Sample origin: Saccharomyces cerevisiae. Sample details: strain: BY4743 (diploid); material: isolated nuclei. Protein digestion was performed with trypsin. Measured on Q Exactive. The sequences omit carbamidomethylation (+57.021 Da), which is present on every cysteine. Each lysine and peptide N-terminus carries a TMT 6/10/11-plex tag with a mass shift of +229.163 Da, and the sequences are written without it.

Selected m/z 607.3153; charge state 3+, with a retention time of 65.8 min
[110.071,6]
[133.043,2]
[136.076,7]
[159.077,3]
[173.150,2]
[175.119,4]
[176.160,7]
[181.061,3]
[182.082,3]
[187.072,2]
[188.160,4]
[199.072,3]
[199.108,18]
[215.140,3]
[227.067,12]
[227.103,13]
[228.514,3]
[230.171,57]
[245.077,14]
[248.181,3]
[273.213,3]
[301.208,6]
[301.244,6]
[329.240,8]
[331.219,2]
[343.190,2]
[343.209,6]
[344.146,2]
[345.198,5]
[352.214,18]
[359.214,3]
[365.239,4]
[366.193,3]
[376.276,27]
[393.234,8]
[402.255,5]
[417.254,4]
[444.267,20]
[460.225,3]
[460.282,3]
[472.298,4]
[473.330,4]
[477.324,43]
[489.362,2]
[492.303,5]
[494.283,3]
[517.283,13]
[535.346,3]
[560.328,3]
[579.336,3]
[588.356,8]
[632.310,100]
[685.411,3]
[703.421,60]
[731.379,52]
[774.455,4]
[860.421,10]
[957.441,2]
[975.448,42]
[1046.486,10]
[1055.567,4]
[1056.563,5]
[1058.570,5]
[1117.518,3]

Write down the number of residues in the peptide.
Residues: 13.

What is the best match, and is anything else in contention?
ATDDVEDAAPETK, 99%

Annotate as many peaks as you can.
DA-CO internal: 159.077
DA internal: 187.072
PE-CO internal: 199.108
ED-H2O internal: 227.067
PE internal: 227.103
cleaved tag: 230.171
ED internal: 245.077
a1: 273.213
b1: 301.208
y4-H2O^2: 343.209
DVE internal: 344.146
y4^2: 352.214
y1: 376.276
b2: 402.255
y2: 477.324
b3: 517.283
y3-H2O: 588.356
b4: 632.310
y4-H2O: 685.411
y4: 703.421
b5: 731.379
y5: 774.455
b6: 860.421
b7-H2O: 957.441
b7: 975.448
b8: 1046.486
b9: 1117.518

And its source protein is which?
30 kDa heat shock protein (HSP30, P25619), residues 290 to 302.

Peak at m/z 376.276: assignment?
At m/z 376.276: y1, corresponding to the last residue (K), charge 1+.

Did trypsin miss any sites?
There are none.